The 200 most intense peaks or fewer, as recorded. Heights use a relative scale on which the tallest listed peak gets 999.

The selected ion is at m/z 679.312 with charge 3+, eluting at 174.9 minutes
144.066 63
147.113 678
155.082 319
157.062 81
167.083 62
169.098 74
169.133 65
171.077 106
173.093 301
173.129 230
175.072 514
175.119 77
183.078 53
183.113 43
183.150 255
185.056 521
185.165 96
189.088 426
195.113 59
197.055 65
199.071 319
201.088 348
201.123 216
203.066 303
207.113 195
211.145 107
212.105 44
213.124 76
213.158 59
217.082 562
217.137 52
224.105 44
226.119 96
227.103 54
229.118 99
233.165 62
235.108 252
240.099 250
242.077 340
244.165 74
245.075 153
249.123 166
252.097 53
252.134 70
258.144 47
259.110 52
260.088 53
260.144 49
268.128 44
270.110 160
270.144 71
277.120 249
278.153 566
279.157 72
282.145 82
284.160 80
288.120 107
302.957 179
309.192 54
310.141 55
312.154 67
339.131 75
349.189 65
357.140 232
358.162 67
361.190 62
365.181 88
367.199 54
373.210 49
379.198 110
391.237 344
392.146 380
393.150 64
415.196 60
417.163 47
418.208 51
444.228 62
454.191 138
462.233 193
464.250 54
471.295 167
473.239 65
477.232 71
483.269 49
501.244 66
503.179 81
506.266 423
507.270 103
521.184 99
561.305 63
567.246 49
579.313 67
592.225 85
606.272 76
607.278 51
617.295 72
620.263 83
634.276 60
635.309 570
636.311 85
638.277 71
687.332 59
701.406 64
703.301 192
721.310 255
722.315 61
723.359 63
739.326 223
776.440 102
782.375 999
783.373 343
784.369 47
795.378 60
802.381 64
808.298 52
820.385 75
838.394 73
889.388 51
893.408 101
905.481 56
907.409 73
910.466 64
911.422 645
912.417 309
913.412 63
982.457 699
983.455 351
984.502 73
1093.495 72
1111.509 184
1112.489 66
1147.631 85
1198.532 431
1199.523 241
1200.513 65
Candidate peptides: {"DSGPPPSTVSEAEFEDIMK": "near certain, 99%"}
Modified residues: none
Backbone bonds with an ion: 15 of 18
Taxon: Homo sapiens
Precursor neutral mass: 2034.914 Da
Residues whose order the peaks leave open: D1-S2, P6-S7, S10-E11
Identified fragments: 782.375 [y6], 982.457 [y8], 147.113 [y1], 911.422 [y7], 635.309 [y5], 278.153 [y2], 217.082 [int SE], 185.056 [b2-18], 175.072 [a2], 1198.532 [y10], 189.088 [int ST], 506.266 [y4], 392.146 [int FED], 983.455 [y8 13C], 201.088 [int EA], 391.237 [y3], 783.373 [y6 13C], 242.077 [b3-18], 199.071 [int SE-18], 155.082 [int GP], 203.066 [b2], 173.093 [int EA-28], 721.310 [b8-18], 277.120 [int EF], 357.140 [b4], 173.129 [int TV-28], 739.326 [b8], 201.123 [int TV], 249.123 [int EF-28], 270.110 [int SEA-18], 245.075 [int ED], 454.191 [b5], 379.198 [int PPPS], 288.120 [int SEA], 171.077 [int ST-18], 507.270 [y4 13C], 893.408 [y7-18], 521.184 [int EFED], 229.118 [int DI], 636.311 [y5 13C], 620.263 [b7-18], 282.145 [int PPS], 339.131 [b4-18], 820.385 [b9-18], 838.394 [b9], 907.409 [b10-18], 617.295 [y5-18], 279.157 [y2 13C], 1093.495 [y9-18], 638.277 [b7], 252.134 [int GPP], 579.313 [int PPPSTV], 358.162 [int EDI], 349.189 [int GPPP], 393.150 [int FED 13C], 722.315 [b8-18 13C], 195.113 [int PP], 183.078 [int EA-18], 260.088 [b3], 259.110 [int EF-18], 260.144 [y2-18], 784.369 [y6 13C2], 417.163 [int SEAE], 183.113 [int TV-18]

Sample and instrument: The origin of the sample is Homo sapiens. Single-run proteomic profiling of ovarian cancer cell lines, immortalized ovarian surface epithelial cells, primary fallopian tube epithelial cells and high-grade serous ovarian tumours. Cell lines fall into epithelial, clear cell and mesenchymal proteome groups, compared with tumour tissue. Conditions of this sample: material: cell line; strain: CAOV3. Peptides were produced with trypsin as the protease. Fragmentation was carried out by HCD.